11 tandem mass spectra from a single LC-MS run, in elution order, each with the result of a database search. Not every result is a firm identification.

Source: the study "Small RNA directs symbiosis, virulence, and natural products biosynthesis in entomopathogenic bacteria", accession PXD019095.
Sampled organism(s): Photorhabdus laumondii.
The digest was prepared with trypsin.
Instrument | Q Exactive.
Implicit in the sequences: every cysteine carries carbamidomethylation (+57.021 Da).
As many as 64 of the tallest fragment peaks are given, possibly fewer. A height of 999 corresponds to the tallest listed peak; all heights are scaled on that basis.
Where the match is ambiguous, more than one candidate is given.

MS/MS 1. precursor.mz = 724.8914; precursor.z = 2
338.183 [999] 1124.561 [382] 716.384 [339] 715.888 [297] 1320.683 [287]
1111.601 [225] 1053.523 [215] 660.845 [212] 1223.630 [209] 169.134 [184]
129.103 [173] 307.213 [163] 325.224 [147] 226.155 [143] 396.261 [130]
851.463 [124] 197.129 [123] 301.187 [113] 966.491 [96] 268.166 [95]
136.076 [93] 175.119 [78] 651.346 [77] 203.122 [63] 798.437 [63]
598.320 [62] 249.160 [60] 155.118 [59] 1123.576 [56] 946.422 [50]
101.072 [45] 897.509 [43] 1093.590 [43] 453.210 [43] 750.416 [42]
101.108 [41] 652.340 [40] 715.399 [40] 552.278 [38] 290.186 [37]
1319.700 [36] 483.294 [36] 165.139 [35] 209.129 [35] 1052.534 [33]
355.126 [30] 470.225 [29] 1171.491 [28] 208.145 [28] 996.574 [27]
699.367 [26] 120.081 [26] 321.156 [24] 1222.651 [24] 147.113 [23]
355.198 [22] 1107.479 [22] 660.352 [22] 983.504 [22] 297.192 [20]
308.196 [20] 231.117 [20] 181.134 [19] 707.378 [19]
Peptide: no peptide assigned

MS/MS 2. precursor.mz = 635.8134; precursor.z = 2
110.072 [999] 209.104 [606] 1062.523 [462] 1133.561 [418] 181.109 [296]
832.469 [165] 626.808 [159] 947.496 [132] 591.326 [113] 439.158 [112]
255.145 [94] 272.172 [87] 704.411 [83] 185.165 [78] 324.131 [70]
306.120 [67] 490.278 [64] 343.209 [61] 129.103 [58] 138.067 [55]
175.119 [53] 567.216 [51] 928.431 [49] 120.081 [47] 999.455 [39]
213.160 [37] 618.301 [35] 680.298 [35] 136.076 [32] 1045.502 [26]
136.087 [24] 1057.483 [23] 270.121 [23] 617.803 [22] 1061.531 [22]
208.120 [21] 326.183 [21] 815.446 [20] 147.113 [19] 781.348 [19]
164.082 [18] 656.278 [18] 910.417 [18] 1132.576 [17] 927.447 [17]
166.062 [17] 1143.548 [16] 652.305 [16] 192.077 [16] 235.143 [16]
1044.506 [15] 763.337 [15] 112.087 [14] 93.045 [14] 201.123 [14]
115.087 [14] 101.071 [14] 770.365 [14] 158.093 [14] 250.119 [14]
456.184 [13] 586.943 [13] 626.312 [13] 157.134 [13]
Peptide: no peptide assigned

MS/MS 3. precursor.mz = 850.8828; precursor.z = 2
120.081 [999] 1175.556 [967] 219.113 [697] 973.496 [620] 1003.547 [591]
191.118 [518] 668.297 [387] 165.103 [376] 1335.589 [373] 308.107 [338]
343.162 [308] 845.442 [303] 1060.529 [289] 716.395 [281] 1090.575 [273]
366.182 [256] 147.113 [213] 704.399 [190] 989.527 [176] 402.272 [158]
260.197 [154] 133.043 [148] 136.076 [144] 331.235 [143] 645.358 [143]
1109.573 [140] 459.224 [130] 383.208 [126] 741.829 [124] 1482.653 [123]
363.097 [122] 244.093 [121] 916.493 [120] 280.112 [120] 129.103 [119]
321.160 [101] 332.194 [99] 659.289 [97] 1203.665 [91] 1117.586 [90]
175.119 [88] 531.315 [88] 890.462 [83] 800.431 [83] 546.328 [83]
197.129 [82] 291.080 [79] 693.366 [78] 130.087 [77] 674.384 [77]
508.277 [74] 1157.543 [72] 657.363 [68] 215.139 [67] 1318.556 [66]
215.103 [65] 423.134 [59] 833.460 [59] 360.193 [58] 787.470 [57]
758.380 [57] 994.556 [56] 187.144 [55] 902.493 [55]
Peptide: unidentified

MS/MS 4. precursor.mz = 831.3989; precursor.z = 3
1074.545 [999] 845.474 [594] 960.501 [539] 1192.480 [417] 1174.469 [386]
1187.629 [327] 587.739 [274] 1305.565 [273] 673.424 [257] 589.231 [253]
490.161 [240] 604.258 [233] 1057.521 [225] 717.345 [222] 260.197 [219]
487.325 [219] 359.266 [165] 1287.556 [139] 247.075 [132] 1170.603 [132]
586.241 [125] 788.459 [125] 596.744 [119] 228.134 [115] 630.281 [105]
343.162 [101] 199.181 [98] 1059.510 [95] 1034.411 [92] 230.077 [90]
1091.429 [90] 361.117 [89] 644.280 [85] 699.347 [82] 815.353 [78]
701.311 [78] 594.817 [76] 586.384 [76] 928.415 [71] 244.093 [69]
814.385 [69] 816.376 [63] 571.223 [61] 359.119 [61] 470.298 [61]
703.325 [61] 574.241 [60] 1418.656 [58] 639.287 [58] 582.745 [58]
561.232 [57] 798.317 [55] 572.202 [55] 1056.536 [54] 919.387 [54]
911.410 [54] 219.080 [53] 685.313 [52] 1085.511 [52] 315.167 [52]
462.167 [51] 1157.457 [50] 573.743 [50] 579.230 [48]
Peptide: no confident match

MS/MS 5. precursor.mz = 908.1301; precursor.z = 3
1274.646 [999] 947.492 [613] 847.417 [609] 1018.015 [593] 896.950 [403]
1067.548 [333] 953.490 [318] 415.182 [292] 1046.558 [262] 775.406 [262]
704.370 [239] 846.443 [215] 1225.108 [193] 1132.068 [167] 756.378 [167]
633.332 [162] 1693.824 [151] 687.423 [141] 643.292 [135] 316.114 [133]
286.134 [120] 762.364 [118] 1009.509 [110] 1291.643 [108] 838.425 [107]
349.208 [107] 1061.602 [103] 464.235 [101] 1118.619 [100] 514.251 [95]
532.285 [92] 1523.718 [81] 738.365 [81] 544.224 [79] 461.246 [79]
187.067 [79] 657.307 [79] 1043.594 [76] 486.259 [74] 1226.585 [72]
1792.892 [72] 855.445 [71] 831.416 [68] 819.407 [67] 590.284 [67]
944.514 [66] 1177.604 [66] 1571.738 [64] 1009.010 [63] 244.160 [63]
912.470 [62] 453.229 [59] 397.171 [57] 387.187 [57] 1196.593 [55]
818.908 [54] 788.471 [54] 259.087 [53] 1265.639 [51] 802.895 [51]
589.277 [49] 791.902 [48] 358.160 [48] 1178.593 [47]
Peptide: unassigned

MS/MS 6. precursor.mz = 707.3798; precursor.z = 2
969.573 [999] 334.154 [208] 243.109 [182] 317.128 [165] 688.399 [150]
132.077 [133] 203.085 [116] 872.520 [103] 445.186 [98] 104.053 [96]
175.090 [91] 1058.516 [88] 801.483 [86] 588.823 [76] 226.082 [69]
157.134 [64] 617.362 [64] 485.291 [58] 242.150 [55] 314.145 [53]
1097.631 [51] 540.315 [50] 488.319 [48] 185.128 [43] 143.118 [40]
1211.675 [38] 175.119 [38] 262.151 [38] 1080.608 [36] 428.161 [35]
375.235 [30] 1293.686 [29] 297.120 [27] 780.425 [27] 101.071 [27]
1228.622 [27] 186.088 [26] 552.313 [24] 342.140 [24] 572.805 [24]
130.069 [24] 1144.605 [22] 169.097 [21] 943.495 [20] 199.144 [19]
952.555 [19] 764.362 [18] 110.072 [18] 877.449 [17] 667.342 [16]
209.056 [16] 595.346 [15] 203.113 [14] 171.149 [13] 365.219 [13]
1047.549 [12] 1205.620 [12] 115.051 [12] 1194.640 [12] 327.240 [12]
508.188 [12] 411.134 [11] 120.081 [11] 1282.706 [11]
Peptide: unassigned

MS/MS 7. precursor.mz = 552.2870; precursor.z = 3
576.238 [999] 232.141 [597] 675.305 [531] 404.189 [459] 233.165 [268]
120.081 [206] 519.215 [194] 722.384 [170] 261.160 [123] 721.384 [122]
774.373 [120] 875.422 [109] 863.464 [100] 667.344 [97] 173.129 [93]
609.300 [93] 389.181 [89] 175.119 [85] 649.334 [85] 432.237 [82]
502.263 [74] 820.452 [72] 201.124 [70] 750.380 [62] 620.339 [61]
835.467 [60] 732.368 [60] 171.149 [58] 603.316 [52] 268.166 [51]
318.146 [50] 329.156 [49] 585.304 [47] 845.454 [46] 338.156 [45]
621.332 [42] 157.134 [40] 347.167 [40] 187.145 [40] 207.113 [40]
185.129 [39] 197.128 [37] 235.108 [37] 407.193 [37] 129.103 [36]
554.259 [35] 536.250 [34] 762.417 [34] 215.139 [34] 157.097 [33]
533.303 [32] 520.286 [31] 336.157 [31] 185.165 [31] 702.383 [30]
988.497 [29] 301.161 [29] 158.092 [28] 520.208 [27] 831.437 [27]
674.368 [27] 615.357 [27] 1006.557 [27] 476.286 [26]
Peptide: no reliable match

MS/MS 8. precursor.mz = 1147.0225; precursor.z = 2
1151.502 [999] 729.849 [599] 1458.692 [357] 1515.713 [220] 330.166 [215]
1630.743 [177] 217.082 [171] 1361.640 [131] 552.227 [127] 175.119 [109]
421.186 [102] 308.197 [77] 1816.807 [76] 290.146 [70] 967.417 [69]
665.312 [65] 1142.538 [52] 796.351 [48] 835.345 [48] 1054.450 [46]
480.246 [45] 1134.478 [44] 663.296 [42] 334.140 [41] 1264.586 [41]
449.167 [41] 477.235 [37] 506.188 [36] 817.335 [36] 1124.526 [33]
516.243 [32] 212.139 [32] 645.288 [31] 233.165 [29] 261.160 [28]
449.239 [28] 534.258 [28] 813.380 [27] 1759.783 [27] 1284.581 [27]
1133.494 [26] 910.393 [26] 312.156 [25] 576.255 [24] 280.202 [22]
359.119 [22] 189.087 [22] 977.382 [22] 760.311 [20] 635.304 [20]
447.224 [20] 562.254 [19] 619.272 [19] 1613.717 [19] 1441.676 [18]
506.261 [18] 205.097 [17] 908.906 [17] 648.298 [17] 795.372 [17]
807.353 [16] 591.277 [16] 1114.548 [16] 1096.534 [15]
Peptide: not identified

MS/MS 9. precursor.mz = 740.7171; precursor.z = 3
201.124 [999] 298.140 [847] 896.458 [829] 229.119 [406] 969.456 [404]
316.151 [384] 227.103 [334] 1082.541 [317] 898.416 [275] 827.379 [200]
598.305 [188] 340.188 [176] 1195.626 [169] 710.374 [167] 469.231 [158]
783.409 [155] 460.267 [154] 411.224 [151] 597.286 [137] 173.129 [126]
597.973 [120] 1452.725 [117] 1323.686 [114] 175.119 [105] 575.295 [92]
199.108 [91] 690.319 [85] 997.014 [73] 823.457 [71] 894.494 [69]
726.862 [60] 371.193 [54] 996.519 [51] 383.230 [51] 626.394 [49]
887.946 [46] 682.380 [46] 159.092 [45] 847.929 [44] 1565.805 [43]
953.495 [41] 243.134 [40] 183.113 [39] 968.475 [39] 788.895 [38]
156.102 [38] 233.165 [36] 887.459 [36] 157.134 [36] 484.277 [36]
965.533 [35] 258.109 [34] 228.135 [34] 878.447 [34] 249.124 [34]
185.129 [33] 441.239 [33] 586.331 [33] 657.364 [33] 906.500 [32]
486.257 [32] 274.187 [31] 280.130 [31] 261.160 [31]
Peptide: no confident match

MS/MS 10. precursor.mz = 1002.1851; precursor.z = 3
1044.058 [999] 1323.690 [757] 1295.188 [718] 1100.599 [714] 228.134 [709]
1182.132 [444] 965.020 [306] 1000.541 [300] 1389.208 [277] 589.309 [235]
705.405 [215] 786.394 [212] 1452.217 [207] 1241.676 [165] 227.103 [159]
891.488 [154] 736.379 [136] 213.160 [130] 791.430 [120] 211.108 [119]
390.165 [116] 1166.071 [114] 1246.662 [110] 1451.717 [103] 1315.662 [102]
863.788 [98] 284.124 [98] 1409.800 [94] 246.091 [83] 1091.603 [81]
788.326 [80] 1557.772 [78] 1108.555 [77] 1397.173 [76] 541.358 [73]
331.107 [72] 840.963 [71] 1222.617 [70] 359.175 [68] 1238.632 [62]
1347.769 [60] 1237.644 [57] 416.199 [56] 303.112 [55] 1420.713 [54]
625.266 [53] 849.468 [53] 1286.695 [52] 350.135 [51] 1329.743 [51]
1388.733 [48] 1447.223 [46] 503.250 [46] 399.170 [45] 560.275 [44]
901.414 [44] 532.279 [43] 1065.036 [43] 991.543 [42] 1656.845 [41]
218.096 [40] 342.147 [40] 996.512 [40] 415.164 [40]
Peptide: LNMGPEYLSAFTVGDQLLWGAAEPLRR
Match probability: 0.99
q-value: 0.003 | Protein's organism: Photorhabdus laumondii
Ions assigned: b2-17 211.108 | internal-NM-28 218.096 | internal-PE 227.103 | b2 228.134 | internal-NM 246.091 | internal-GPE 284.124 | internal-NMG 303.112 | b3-17 342.147 | b3 359.175 | internal-PEY 390.165 | b4-17 399.170 | internal-MGPE 415.164 | b4 416.199 | internal-PEYL 503.250 | y4 541.358 | b6-17 625.266 | y12^2+ 705.405 | b7-17 788.326 | y14^2+ 791.430 | y15^2+ 840.963 | y16^2+ 891.488 | b8-17 901.414 | y17^2+ 965.020 | y18-18^2+ 991.543 | precursor-17^3+ 996.512 | y18^2+ 1000.541 | y19^2+ 1044.058 | y20-18^2+ 1091.603 | y20^2+ 1100.599 | y21^2+ 1182.132 | y22-18^2+ 1237.644 | y22^2+ 1246.662 | y23^2+ 1295.188 | y24^2+ 1323.690 | y25^2+ 1389.208 | y12 1409.800

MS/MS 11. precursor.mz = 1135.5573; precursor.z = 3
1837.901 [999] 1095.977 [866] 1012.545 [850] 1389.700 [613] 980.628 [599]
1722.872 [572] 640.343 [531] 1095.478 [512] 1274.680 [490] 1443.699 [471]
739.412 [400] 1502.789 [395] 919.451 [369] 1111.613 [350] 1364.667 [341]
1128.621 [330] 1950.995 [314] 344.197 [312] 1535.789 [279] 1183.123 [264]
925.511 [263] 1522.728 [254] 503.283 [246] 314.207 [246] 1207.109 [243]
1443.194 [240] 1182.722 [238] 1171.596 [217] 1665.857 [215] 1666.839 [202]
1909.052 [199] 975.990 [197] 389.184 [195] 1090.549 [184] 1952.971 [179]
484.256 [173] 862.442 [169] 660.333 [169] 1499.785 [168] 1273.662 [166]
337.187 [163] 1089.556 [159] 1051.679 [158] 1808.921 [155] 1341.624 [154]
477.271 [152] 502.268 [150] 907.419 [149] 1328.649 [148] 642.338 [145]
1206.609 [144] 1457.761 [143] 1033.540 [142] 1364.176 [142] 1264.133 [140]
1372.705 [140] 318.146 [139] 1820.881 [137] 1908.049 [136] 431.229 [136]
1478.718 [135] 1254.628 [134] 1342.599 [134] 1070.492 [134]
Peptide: unidentified